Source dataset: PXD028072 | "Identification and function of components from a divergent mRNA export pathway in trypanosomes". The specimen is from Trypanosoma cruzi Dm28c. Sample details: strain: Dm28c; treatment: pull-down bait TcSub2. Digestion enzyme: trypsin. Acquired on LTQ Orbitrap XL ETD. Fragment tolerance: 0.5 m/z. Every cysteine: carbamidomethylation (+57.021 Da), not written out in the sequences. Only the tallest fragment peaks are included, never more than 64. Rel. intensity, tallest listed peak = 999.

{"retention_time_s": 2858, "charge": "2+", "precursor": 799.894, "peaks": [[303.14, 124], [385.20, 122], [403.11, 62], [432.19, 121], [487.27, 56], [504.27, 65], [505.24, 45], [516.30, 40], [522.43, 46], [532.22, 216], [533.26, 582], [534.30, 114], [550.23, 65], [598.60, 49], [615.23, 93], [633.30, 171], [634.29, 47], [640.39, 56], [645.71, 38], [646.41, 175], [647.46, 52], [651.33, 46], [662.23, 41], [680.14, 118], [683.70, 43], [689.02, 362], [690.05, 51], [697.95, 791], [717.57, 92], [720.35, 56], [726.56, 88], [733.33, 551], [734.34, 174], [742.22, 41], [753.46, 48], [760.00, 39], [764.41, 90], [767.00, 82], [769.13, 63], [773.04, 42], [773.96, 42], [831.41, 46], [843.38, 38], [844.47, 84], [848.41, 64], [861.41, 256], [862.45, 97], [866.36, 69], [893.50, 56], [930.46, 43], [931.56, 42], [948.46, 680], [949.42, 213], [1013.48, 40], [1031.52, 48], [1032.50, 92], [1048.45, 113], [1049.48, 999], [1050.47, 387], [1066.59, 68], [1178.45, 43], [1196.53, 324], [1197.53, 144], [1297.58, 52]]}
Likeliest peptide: FGPTFTSQSITEQR 99%
PTMs: none; Elemental formula: C70H107N19O24; Explained intensity: 84%; Cleavages seen: 12 of 13; Species: Trypanosoma cruzi; Residues whose order the peaks leave open: Q13-R14
Matched peaks: y2 at 303.14, y3 at 432.19, y4 at 533.26, y5 at 646.41, y6 at 733.33, y7 at 861.41, y8 at 948.46, y9 at 1049.48, y10 at 1196.53, y11 at 1297.58, y12(2+) at 697.95, y13(2+) at 726.56, b4 at 403.11, b5 at 550.23, b6 at 651.33, b8 at 866.36, b10 at 1066.59, y7-H2O at 843.38, y7-NH3 at 844.47, y8-H2O at 930.46, y9-H2O at 1031.52, y9-NH3 at 1032.50, y12-H2O(2+) at 689.02, y13-H2O(2+) at 717.57, b4-H2O at 385.20, b5-H2O at 532.22, b6-H2O at 633.30, b7-H2O at 720.35, b8-H2O at 848.41, b10-H2O at 1048.45, y4 M+1 at 534.30, y5 M+1 at 647.46, y6 M+1 at 734.34, y7 M+1 at 862.45, y8 M+1 at 949.42, y9 M+1 at 1050.47, y10 M+1 at 1197.53